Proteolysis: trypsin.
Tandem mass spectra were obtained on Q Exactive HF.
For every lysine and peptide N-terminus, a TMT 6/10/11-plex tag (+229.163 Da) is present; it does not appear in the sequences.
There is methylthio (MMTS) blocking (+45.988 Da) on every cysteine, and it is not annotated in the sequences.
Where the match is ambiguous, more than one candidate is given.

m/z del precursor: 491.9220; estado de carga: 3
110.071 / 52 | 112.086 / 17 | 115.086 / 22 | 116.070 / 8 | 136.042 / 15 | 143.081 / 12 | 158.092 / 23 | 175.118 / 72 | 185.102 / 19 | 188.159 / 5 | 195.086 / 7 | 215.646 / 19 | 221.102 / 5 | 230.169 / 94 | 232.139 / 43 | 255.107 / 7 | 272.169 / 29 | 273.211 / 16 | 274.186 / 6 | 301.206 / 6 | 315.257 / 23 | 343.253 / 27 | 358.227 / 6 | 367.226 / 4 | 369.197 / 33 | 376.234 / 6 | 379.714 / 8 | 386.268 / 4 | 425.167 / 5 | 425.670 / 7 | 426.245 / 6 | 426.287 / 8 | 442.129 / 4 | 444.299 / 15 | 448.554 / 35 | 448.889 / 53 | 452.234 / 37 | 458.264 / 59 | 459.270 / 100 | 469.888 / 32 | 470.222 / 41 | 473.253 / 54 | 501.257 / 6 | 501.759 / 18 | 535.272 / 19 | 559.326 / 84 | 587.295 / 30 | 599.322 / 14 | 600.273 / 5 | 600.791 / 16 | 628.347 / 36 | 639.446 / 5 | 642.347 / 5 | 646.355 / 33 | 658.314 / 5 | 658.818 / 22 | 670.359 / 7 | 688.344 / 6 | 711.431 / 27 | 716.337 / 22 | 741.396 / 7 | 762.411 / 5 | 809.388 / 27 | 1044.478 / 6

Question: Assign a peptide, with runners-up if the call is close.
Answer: AGDNEAAADRVR (almost certain, 99%)

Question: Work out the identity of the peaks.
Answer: {"175.118": "y1+", "274.186": "y2+", "215.646": "y3++", "379.714": "y7++", "501.257": "y9++", "301.206": "b1+", "358.227": "b2+", "473.253": "b3+", "587.295": "b4+", "716.337": "b5+", "1044.478": "b9+", "600.791": "b10++", "158.092": "y1-NH3+", "599.322": "y5-NH3+", "670.359": "y6-NH3+", "741.396": "y7-NH3+", "273.211": "a1+", "688.344": "a5+", "112.086": "Imm-R-NH3", "230.169": "whole tag"}

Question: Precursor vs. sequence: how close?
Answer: The error is -6.3 ppm, given a calculated m/z of 491.9251.

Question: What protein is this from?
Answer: Contactin-2 (Cntn2, P22063, Rattus norvegicus), residues 856 to 867.

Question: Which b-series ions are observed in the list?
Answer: b1, b2, b3, b4, b5, b9 and b10.